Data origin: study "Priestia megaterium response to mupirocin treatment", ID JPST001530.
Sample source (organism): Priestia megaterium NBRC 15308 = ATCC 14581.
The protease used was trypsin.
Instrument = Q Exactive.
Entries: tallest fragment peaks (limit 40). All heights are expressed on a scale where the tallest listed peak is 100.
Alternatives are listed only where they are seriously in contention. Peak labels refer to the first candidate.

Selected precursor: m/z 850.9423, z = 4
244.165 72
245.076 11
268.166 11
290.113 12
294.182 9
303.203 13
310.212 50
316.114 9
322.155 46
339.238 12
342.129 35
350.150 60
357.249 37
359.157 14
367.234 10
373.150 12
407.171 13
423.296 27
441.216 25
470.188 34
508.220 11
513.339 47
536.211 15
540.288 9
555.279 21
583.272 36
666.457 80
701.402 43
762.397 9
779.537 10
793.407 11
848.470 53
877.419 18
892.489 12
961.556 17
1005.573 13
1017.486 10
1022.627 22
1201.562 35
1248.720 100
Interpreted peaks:
y2+ +PK 244.17
y3+ +L 357.25
y6+ +PLV 666.46
y7+ +L 779.54
y9+ +DQ 1022.63
y11+ +PE 1248.72
b2+ +YW 350.15
b3+ +G 407.17
b4+ +E 536.21
y3-H2O+ 339.24
y13-NH3++ 701.40
a2+ 322.16
a4+ 508.22
internal ED 245.08
internal AVP 268.17
internal IPV 310.21
internal PED 342.13
internal WGE 373.15
internal IPVI 423.30
internal PEDQ 470.19
internal PEDQL 583.27
internal PVIHWE 762.40
Proposed sequence: YWGEPIPVIHWEDGTTTAVPEDQLPLVLPK - 0.90
Modified residues: none
Chemical formula: C160H238N36O46
Calculated mass: 3399.7391 Da
Error: +0.3 ppm
Intensity explained: 69%
Backbone bonds with an ion: 9 of 29
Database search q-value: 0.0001
Protein: Leucine--tRNA ligase (leuS, A0A0B6AX58)
Position in protein: 422-451
Order not fixed by the main ion series: Y1-W2, P5-V19, P20-E21, D22-Q23, P25-V27, P29-K30
Probable second peptide in the scan: ELDEALQTKDEFGLLFGMPIGVK [z=3] - y3+ 303.20, y5+ 513.34, y8+ 848.47, y9+ 961.56